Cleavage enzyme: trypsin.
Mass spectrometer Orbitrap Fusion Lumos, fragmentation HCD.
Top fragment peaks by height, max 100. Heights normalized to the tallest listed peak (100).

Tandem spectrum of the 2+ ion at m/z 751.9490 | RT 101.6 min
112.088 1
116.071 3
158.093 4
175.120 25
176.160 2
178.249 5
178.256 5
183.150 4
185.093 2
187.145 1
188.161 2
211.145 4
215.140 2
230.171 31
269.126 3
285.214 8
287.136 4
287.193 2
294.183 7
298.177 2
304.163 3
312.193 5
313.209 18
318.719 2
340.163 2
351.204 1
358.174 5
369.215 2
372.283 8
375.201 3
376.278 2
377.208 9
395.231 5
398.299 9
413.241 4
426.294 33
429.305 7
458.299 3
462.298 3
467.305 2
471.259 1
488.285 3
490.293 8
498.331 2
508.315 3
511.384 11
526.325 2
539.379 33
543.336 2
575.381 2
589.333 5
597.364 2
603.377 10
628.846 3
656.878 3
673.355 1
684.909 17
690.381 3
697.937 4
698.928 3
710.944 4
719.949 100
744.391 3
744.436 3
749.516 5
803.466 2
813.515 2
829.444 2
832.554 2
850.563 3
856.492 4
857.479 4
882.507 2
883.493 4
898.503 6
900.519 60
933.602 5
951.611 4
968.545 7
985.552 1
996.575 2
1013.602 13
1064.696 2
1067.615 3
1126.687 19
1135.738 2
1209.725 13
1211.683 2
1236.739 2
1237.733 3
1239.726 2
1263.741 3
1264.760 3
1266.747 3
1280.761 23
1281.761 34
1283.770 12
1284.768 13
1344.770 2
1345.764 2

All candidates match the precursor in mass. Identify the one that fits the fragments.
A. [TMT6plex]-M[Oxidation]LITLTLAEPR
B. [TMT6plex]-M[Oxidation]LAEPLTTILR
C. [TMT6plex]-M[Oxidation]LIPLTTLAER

C

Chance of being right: 0.99
Marked peaks: 112.088 is immonium R-NH3, 158.093 is y(1)-NH3, 175.120 is y(1), 230.171 is cleaved tag, 287.136 is y(2)-NH3, 294.183 is int(PLT-H2O), 304.163 is y(2), 312.193 is int(PLT), 358.174 is y(3)-NH3, 375.201 is y(3), 377.208 is b(1), 413.241 is int(PLTT), 426.294 is b(2)-CH4SO, 462.298 is a(2), 471.259 is y(4)-NH3, 488.285 is y(4), 490.293 is b(2), 526.325 is int(PLTTL), 539.379 is b(3)-CH4SO, 575.381 is a(3), 589.333 is y(5), 597.364 is int(PLTTLA), 603.377 is b(3), 673.355 is y(6)-NH3, 690.381 is y(6), 719.949 is prec-CH4SO 2+, 749.516 is b(5)-CH4SO, 803.466 is y(7), 813.515 is b(5), 850.563 is b(6)-CH4SO, 882.507 is y(8)-H2O, 883.493 is y(8)-NH3, 900.519 is y(8), 951.611 is b(7)-CH4SO, 996.575 is y(9)-NH3, 1013.602 is y(9), 1064.696 is b(8)-CH4SO, 1126.687 is y(10), 1135.738 is b(9)-CH4SO